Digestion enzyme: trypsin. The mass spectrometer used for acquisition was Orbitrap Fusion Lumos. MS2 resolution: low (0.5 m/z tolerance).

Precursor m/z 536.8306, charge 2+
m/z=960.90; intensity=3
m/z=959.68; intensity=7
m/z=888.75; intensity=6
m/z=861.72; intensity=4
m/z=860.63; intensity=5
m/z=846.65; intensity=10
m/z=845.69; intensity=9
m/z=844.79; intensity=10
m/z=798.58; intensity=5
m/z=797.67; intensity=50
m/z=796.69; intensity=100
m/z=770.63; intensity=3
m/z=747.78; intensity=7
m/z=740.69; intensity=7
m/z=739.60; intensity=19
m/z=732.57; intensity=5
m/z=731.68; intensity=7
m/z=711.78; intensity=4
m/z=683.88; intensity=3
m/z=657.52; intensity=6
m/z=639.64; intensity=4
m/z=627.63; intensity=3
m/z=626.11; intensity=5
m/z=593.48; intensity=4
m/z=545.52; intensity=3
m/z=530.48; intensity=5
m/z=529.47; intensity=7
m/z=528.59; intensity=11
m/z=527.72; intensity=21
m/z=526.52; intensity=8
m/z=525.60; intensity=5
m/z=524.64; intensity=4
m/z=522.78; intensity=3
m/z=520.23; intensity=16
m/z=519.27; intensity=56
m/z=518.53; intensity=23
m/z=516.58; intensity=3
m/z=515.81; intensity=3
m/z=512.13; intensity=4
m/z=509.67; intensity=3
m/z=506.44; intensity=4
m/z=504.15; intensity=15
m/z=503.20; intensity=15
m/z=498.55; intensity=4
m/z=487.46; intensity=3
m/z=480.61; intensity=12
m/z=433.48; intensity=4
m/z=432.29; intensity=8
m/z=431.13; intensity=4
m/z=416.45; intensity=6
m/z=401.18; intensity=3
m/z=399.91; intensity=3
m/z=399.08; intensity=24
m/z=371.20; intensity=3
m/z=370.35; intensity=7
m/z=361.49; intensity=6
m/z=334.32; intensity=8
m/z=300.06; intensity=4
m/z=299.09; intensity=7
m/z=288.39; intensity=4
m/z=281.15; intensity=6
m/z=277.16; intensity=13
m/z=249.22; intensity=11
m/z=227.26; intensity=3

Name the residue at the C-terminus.
R, arginine.

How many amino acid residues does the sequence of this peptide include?
Peptide length = 9 residues.

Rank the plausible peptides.
IYGPLIQLR (99%)

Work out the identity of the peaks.
y7 (796.69), y7 isotope (797.67), y7++ (399.08), precursor-H2O++ (527.72), y6 (739.60), b2 (277.16), y8++ (480.61), a2 (249.22), b3 (334.32), y6++ (370.35), y6 isotope (740.69), y8 (959.68), y3 (416.45), b6 (657.52), y2 (288.39)

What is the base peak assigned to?
It is y7 at m/z 796.69: the last 7 residues (GPLIQLR), charge 1+.

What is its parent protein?
Cytochrome P450-dependent monooxygenase (B2XCI4), residues 78 to 86; it is shared, with other genes numbering 2.